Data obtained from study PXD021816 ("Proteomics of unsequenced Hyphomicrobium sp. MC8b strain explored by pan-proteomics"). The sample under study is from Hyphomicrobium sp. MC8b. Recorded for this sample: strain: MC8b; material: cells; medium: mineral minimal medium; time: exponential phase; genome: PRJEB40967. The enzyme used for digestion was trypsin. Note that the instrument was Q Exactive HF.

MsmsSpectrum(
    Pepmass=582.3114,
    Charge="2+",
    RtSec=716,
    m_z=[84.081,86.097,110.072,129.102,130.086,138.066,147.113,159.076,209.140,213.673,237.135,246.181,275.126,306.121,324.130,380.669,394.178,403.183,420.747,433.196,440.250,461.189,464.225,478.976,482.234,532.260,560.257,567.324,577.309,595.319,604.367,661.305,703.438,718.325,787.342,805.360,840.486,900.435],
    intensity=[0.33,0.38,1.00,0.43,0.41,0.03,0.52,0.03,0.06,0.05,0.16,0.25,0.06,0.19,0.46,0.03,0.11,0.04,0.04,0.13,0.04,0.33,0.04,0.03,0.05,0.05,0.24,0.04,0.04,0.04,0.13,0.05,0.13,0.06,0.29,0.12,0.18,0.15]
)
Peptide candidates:
1. DAHHVTGSIVK (confidence 99%)
Formula: C50H82N16O16
Precursor error: -1.1 ppm
Share of listed intensity explained: 94%
Backbone bonds with an ion: 8 of 10
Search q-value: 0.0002
Order not fixed by the main ion series: D1-H3
Fragment annotation: 84.08 K-NH3 immonium | 86.10 L/I immonium | 110.07 H immonium | 129.10 y1-H2O | 130.09 y1-NH3 | 147.11 y1 | 159.08 a2 | 209.14 int(HV-CO) | 237.14 int(HV) | 246.18 y2 | 275.13 int(HH) | 306.12 b3-H2O | 324.13 b3 | 394.18 b8-H2O^2 | 403.18 b8^2 | 420.75 y8^2 | 433.20 a4 | 461.19 b4 | 532.26 a5 | 560.26 b5 | 604.37 y6 | 661.31 b6 | 703.44 y7 | 718.33 b7 | 787.34 b8-H2O | 805.36 b8 | 840.49 y8 | 900.44 b9-H2O